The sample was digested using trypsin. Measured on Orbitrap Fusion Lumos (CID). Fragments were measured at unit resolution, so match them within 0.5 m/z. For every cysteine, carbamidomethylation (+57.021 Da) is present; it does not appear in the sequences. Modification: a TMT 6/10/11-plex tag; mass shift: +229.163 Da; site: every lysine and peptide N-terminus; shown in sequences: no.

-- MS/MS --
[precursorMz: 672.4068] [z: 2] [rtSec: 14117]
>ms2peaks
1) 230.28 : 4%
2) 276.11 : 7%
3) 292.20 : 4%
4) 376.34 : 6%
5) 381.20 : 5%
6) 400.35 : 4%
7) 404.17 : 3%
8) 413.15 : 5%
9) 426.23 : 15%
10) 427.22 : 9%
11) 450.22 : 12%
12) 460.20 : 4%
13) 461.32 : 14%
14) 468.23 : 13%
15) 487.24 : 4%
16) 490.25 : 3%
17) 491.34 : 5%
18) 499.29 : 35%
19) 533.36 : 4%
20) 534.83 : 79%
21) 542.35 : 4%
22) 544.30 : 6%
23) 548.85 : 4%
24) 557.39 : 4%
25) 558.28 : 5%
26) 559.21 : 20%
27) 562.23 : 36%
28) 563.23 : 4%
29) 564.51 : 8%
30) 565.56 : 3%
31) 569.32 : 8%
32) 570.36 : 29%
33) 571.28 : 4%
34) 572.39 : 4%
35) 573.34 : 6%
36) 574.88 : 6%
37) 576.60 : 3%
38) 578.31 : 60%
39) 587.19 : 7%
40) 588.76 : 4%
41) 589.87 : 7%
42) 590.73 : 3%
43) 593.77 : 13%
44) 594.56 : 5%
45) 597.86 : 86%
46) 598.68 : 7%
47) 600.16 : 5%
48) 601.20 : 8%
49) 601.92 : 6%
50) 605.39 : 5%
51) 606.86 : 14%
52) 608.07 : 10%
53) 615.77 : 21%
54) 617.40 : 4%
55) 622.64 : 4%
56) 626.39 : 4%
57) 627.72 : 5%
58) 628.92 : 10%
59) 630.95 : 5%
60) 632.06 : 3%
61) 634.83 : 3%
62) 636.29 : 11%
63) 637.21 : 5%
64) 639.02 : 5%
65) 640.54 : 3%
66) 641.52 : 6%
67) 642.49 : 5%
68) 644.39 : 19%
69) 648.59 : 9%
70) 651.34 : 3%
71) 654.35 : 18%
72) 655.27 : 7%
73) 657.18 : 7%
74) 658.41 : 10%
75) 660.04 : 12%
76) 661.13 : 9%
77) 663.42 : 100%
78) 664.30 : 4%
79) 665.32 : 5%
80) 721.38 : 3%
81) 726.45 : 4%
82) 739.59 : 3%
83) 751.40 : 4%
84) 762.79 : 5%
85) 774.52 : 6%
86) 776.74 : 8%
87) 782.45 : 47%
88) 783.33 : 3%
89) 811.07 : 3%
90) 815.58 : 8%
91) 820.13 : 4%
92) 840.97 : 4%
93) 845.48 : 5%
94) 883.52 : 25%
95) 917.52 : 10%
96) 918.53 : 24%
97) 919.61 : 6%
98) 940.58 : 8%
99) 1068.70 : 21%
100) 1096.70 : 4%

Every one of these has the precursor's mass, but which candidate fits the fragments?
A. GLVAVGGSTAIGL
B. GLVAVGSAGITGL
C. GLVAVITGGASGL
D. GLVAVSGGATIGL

Option C, GLVAVITGGASGL.

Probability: 99%
Peak assignments:
276.11 → y3
400.35 → b2
404.17 → y5
461.32 → y6
499.29 → b3
542.35 → a4
544.30 → y7-H2O
562.23 → y7
563.23 → y7 isotope
570.36 → b4
571.28 → b4 isotope
651.34 → b5-H2O
663.42 → precursor-H2O++
782.45 → b6
783.33 → b6 isotope
845.48 → y10
883.52 → b7
940.58 → b8
1068.70 → b10